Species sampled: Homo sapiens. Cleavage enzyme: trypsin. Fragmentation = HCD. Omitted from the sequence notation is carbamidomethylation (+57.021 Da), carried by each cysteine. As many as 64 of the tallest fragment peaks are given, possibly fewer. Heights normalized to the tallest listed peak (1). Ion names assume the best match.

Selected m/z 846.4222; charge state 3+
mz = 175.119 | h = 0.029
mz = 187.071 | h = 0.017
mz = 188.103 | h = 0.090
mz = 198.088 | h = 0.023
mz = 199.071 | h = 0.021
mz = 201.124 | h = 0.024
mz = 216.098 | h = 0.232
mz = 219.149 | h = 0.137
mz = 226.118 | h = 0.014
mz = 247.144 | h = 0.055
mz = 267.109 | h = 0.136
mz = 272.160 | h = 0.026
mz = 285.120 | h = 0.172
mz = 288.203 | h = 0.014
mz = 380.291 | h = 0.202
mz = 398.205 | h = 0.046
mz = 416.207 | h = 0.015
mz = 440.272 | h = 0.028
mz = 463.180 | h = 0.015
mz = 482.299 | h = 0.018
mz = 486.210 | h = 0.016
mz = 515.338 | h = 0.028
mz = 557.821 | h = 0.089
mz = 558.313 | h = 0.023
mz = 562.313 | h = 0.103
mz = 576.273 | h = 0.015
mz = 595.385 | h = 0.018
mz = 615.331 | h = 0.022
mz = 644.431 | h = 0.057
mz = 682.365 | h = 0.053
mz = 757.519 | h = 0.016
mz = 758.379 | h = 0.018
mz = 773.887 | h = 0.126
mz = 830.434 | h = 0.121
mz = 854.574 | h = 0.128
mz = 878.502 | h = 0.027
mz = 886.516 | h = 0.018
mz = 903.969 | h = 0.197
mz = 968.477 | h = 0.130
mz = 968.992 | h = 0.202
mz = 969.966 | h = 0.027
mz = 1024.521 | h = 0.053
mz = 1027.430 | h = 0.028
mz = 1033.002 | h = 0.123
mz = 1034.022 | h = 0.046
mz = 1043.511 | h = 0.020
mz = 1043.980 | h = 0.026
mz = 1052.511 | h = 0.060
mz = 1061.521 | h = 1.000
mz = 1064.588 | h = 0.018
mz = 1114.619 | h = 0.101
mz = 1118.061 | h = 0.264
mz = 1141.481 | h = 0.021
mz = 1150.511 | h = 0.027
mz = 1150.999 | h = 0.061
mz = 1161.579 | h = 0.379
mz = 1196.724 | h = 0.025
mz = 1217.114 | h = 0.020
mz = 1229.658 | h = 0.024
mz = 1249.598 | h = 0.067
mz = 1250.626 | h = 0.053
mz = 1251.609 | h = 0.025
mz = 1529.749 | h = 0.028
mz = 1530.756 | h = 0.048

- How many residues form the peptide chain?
  The peptide is 22 residues long.

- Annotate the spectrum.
  175.12 is y1, 515.34 is y4, 886.52 is y7, 1114.62 is y9, 557.82 is y9^2, 1229.66 is y10, 615.33 is y10^2, 773.89 is y13^2, 830.43 is y14^2, 903.97 is y15^2, 968.48 is y16^2, 1033.00 is y17^2, 1061.52 is y18^2, 1118.06 is y19^2, 1161.58 is y20^2, 216.10 is b2, 416.21 is b4, 1529.75 is y13-17, 1052.51 is y18-18^2, 198.09 is b2-18, 199.07 is b2-17, 285.12 is b3-18, 398.21 is b4-18, 188.10 is a2, 187.07 is internal GE, 201.12 is internal SI, 463.18 is internal GEEF, 1530.76 is y13-17 13C

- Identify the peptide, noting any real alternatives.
  NTSIGEEFISTEDVELEEAIRR, probability 99%

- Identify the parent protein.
  E3 SUMO-protein ligase ZNF451 (ZNF451, Q9Y4E5), residues 1035 to 1056.

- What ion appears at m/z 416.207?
  For m/z 416.207, the assignment is b4: the first 4 residues (NTSI), charge 1+.

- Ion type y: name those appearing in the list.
  y1, y4, y7, y9, y10, y13, y14, y15, y16, y17, y18, y19 and y20.